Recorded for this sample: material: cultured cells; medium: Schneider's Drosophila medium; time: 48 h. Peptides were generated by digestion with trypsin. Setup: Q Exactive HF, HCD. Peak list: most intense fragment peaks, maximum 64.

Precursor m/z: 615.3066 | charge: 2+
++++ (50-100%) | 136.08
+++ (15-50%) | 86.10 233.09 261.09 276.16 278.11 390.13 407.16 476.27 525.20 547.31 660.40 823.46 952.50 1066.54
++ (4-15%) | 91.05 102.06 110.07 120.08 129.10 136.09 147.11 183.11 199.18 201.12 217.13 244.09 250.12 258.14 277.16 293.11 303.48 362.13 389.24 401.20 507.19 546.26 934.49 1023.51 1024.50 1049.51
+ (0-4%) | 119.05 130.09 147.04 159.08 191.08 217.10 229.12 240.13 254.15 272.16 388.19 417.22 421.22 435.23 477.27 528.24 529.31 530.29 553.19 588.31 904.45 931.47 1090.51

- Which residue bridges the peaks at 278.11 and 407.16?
  The difference is 129.05, which corresponds to glutamate (E), residue mass 129.04.

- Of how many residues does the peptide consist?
  The peptide is 10 residues long.

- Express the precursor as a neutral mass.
  By the relation M = (m/z − 1.00728) × 2, M is 1228.599 Da.

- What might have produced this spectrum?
  YNEYLASIEK, probability 99%

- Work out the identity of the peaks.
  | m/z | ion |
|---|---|
| 147.11 | y1+ |
| 276.16 | y2+ |
| 389.24 | y3+ |
| 476.27 | y4+ |
| 547.31 | y5+ |
| 660.40 | y6+ |
| 823.46 | y7+ |
| 952.50 | y8+ |
| 1066.54 | y9+ |
| 278.11 | b2+ |
| 407.16 | b3+ |
| 129.10 | y1-H2O+ |
| 130.09 | y1-NH3+ |
| 258.14 | y2-H2O+ |
| 934.49 | y8-H2O+ |
| 1049.51 | y9-NH3+ |
| 261.09 | b2-NH3+ |
| 390.13 | b3-NH3+ |
| 553.19 | b4-NH3+ |
| 250.12 | a2+ |
| 159.08 | internal-AS |
| 183.11 | internal-SI-H2O |
| 201.12 | internal-SI |
| 244.09 | internal-NE |
| 254.15 | internal-LAS-H2O |
| 272.16 | internal-LAS |
| 277.16 | internal-YL |
| 293.11 | internal-EY |
| 401.20 | internal-ASIE |
| 435.23 | internal-YLAS |
| 86.10 | immonium L/I |
| 102.06 | immonium E |
| 136.08 | immonium Y |

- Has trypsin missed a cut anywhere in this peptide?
  No missed cleavages.

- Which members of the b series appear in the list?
  b2 and b3.